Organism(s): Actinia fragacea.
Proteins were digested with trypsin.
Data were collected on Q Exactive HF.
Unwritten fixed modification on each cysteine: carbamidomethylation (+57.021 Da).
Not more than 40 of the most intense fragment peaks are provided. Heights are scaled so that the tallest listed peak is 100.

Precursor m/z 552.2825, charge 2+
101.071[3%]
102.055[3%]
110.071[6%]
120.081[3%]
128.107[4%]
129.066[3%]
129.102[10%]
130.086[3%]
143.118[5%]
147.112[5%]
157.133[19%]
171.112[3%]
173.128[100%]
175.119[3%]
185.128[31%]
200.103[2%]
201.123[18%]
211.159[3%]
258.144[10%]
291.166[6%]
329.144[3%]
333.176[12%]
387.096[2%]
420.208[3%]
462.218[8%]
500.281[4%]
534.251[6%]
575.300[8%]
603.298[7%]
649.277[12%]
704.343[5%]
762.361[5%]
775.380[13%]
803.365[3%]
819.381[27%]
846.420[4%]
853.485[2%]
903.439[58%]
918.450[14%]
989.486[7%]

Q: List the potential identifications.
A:
1) SIGAAELEGEK, 99%

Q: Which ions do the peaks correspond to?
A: 147.112 (y1); 333.176 (y3); 462.218 (y4); 575.300 (y5); 704.343 (y6); 775.380 (y7); 846.420 (y8); 903.439 (y9); 201.123 (b2); 258.144 (b3); 129.102 (y1-18); 130.086 (y1-17); 173.128 (a2); 101.071 (internal GA-28); 129.066 (internal GA); 143.118 (internal IG-28); 171.112 (internal IG); 200.103 (internal GAA); 329.144 (internal GAAE); 102.055 (immonium E)
Further peaks fit a co-eluting peptide: IAVGIDNESGK (2+), giving 185.128 (b2); 291.166 (y3); 420.208 (y4); 534.251 (y5); 649.277 (y6); 762.361 (y7); 819.381 (y8); 918.450 (y9); 989.486 (y10)